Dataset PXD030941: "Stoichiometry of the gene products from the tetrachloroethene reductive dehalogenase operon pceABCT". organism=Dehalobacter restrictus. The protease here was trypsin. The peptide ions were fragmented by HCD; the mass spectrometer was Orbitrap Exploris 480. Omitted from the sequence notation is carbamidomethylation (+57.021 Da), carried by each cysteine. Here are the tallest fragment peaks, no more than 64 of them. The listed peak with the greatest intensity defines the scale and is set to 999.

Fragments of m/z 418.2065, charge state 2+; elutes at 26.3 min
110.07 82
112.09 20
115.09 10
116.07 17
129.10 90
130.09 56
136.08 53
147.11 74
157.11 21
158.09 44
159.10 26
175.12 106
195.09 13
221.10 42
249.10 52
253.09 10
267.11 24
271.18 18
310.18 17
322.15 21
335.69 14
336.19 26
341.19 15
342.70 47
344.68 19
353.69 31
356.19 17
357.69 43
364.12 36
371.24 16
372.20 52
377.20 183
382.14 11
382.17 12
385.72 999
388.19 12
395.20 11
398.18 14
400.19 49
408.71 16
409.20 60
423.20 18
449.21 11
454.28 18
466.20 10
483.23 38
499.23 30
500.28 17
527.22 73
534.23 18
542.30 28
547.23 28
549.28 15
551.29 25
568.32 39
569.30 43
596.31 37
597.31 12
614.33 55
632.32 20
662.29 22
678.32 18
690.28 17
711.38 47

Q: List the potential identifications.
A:
1. EHDLGHK, probability 0.98

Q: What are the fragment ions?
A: 110.07 -> immonium H | 129.10 -> y1-H2O | 130.09 -> y1-NH3 | 147.11 -> y1 | 249.10 -> b2-H2O | 267.11 -> b2 | 341.19 -> y3 | 344.68 -> y6-H2O^2 | 353.69 -> y6^2 | 364.12 -> b3-H2O | 382.14 -> b3 | 409.20 -> p-H2O^2 | 454.28 -> y4 | 534.23 -> b5-H2O | 551.29 -> y5-H2O | 569.30 -> y5

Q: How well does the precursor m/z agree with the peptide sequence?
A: Error in ppm: 0.0 (calculated m/z 418.2065).

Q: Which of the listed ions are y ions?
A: y1, y3, y4, y5 and y6.